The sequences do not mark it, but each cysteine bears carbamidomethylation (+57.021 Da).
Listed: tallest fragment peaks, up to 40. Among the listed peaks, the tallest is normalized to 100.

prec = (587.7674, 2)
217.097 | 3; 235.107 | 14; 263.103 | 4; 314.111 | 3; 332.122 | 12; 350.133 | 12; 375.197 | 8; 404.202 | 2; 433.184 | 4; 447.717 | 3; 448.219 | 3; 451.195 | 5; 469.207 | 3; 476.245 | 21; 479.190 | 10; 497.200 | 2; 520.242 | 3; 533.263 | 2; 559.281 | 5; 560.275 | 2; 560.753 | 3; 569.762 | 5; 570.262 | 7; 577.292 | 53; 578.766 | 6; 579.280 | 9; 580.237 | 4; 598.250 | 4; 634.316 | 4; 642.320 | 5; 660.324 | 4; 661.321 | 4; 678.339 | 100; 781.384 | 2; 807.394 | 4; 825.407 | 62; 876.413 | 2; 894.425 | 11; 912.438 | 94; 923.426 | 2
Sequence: [Acetyl]-GYSFTTTAER (good)
Cleavages seen: 6 of 9
Neutral mass: 1173.520 Da
Ions assigned:
217.097 | 3 "unknown"; 235.107 | 14 "a2"; 263.103 | 4 "b2"; 314.111 | 3 "unknown"; 332.122 | 12 "b3-H2O"; 350.133 | 12 "b3"; 375.197 | 8 "y3"; 404.202 | 2 "y7-H2O^2"; 433.184 | 4 "unknown"; 447.717 | 3 "y8-H2O^2"; 448.219 | 3 "unknown"; 451.195 | 5 "unknown"; 469.207 | 3 "a4"; 476.245 | 21 "y4"; 479.190 | 10 "b4-H2O"; 497.200 | 2 "b4"; 520.242 | 3 "unknown"; 533.263 | 2 "unknown"; 559.281 | 5 "y5-H2O"; 560.275 | 2 "unknown"; 560.753 | 3 "unknown"; 569.762 | 5 "unknown"; 570.262 | 7 "unknown"; 577.292 | 53 "y5"; 578.766 | 6 "precursor-H2O^2"; 579.280 | 9 "unknown"; 580.237 | 4 "b5-H2O"; 598.250 | 4 "b5"; 634.316 | 4 "unknown"; 642.320 | 5 "unknown"; 660.324 | 4 "y6-H2O"; 661.321 | 4 "unknown"; 678.339 | 100 "y6"; 781.384 | 2 "unknown"; 807.394 | 4 "y7-H2O"; 825.407 | 62 "y7"; 876.413 | 2 "unknown"; 894.425 | 11 "y8-H2O"; 912.438 | 94 "y8"; 923.426 | 2 "unknown"

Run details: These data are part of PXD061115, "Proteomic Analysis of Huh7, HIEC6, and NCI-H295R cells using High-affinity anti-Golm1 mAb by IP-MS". The sample was prepared from Homo sapiens. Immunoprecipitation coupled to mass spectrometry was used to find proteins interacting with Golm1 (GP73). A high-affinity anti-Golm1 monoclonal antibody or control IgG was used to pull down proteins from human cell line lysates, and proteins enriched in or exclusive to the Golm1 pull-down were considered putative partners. Recorded for this sample: strain: HIEC-6; treatment: control IgG pull-down; extract: immunoprecipitation. Enzyme: trypsin. Instrument = Bruker Daltonics timsTOF series.